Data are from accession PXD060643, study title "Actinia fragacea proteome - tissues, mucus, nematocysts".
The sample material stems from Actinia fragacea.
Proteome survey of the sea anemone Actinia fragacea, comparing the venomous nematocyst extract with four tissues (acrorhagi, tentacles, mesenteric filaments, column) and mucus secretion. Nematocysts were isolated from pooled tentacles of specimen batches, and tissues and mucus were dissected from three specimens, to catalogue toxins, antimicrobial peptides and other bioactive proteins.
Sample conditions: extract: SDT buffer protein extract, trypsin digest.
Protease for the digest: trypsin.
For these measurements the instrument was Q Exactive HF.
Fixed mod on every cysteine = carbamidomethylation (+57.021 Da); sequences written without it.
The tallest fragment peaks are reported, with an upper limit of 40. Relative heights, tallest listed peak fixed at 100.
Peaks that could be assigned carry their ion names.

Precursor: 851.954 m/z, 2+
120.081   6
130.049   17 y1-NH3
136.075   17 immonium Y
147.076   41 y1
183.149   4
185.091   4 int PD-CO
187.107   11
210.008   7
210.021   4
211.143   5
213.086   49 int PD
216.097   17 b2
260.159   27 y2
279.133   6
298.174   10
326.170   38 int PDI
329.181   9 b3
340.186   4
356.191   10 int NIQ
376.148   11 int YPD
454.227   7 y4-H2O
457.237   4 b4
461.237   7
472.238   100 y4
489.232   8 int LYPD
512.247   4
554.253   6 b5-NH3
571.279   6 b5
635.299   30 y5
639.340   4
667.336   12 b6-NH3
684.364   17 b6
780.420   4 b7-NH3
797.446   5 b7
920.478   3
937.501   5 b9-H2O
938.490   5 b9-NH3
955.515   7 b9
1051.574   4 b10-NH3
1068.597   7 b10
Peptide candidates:
  TNIQNILTGLYPDIQ 99%
PTMs: none
Formula: C76H123N19O25
Monoisotopic mass: 1701.8938 Da
Intensity explained: 86%
Cleavages seen: 11 of 14
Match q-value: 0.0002
From protein: Ribosome-binding protein 1-like (LOC116301044, A0A6P8IH09)
Location: 748-762
Measured neutral mass: 1701.893 Da
Residues the ladder does not order: T1-N2, T8-G9, P12-D13